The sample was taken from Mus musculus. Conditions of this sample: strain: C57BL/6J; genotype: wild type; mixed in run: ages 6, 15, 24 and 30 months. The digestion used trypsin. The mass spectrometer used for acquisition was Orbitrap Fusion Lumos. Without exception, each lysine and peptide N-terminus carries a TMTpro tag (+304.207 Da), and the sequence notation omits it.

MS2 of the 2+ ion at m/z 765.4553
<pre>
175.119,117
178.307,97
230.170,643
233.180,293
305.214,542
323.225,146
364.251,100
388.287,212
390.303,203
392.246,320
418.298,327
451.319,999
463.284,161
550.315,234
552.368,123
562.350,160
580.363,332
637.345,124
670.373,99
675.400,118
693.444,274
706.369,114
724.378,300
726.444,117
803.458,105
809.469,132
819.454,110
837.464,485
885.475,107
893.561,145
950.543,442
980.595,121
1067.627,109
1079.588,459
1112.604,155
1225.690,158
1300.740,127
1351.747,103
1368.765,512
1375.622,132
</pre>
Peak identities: 451.319: y1, 305.214: cleaved tag, 837.464: b6, 1079.588: b8, 950.543: b7, 580.363: y2, 392.246: b1, 724.378: b5, 693.444: y3, 550.315: b3, 463.284: b2, 562.350: y2-18, 893.561: y5, 809.469: a6, 637.345: b4, 980.595: y6, 706.369: b5-18, 819.454: b6-18, 1067.627: y7, 364.251: a1
Rank 1: SASSSLLEK - 0.99
Chemical formula: C54[13C]14H118N12[15N]4O22
Theoretical neutral mass: 1528.8958 Da
Backbone bonds with an ion: 8 of 8
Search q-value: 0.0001
Protein: Protein phosphatase 1 regulatory subunit 12C (Ppp1r12c, Q3UMT1)
Residues: 452-460
Taxon: Mus musculus
Measured neutral mass: 1528.896 Da
Residues whose order the peaks leave open: none